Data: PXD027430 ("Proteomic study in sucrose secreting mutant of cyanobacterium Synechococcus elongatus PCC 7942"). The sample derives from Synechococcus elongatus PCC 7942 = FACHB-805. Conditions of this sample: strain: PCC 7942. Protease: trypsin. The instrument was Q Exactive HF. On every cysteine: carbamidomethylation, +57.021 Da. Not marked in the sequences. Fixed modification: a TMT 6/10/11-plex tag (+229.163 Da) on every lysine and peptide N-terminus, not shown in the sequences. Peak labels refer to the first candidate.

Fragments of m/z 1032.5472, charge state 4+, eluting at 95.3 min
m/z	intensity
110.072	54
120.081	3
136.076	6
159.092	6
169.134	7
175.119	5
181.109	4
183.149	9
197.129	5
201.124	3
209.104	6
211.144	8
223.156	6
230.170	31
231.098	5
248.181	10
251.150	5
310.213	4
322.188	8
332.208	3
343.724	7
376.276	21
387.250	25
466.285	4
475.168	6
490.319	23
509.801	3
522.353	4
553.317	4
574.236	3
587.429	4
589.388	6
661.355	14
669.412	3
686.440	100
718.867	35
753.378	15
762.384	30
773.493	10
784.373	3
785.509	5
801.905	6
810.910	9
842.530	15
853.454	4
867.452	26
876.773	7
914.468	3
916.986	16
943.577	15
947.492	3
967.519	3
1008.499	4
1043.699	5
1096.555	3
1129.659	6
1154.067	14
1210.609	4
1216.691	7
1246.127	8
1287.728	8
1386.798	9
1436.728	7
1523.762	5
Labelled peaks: 686.440 is y4, 110.072 is imm. H, 718.867 is b10++, 230.170 is intact tag, 762.384 is b11++, 867.452 is b13++, 387.250 is b3++, 490.319 is y2, 376.276 is y1, 916.986 is b14++, 753.378 is b11-H2O++, 943.577 is y7, 842.530 is y6, 1154.067 is b18++, 661.355 is b9++, 773.493 is b3, 183.149 is internal PI-CO, 1386.798 is y11, 810.910 is b12++, 211.144 is internal PI, 1246.127 is b20++, 1287.728 is y10, 322.188 is internal IAH, 1216.691 is y9, 876.773 is b21+++, 1436.728 is b10, 169.134 is internal VP-CO, 343.724 is y4++, 475.168 is internal TEED, 801.905 is b12-H2O++, 159.092 is imm. W, 223.156 is internal HI-CO, 1129.659 is y8, 589.388 is y3, 209.104 is internal AH, 251.150 is internal HI, 1523.762 is b11, 197.129 is internal VP, 231.098 is internal TE, 785.509 is y5, 310.213 is internal PIV, 553.317 is b7++, 1210.609 is b19++, 466.285 is b5++, 587.429 is b1, 181.109 is internal AH-CO, 509.801 is b6++, 967.519 is b15++, 947.492 is b23+++, 669.412 is y4-NH3, 1096.555 is b17++, 914.468 is b22+++, 201.124 is internal VT
Peptide: KADGTSSTDDSPIVTEEDIAHIVASWTGVPVNK (prob. 99%)
Modifications: only the fixed ones; Chemical formula: C172[13C]12H295N42[15N]3O61; Calculated monoisotopic mass: 4126.1679 Da; Error: -2.0 ppm; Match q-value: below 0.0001